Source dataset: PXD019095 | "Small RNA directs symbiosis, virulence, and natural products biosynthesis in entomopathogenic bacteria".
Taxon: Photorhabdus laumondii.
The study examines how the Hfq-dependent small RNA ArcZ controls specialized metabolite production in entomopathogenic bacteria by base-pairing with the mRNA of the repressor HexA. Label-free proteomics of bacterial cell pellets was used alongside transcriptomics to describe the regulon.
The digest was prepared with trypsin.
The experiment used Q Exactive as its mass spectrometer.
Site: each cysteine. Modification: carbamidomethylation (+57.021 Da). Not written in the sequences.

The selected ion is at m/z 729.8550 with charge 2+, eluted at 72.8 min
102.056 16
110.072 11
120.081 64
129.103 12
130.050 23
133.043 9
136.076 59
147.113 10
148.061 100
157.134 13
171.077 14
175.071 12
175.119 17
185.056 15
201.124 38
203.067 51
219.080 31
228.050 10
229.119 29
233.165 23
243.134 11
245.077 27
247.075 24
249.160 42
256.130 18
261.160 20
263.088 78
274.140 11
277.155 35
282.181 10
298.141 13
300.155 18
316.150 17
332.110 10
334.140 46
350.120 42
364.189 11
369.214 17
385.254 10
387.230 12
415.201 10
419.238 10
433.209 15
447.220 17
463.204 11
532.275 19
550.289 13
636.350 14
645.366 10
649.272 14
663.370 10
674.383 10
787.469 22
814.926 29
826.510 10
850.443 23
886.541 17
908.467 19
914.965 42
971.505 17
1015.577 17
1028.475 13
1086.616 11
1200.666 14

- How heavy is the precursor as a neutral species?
  It comes to 1457.695 Da, via (m/z − 1.00728) × 2.

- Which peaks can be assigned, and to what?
  102.056 [immonium E]; 120.081 [immonium F]; 130.050 [y1-H2O]; 136.076 [immonium Y]; 148.061 [y1]; 175.071 [int. SS]; 185.056 [int. SD-H2O]; 201.124 [int. LS]; 203.067 [int. SD]; 229.119 [int. DL]; 233.165 [int. LF-CO]; 245.077 [y2-H2O]; 249.160 [a2]; 256.130 [int. SSV-H2O]; 261.160 [int. LF]; 263.088 [y2]; 274.140 [int. SSV]; 277.155 [b2]; 298.141 [int. DLS-H2O]; 300.155 [int. ADL]; 316.150 [int. DLS]; 332.110 [y3-H2O]; 334.140 [int. FAD]; 350.120 [y3]; 364.189 [b3]; 387.230 [int. LSSV]; 433.209 [b4-H2O]; 447.220 [int. LFAD]; 463.204 [y4]; 532.275 [b5-H2O]; 550.289 [b5]; 645.366 [b6-H2O]; 649.272 [y6]; 663.370 [b6]

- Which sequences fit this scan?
  YLSSVLFADLSDE (firm, 99%)

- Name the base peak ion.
  Ion: y1. m/z: 148.061. Corresponds to the last residue (E), charge 1+.

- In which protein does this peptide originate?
  Cysteine synthase (cysK, A0A6L9JIC4), residues 305 to 317.

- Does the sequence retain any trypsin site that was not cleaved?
  None present.

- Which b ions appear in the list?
  b2, b3, b5 and b6.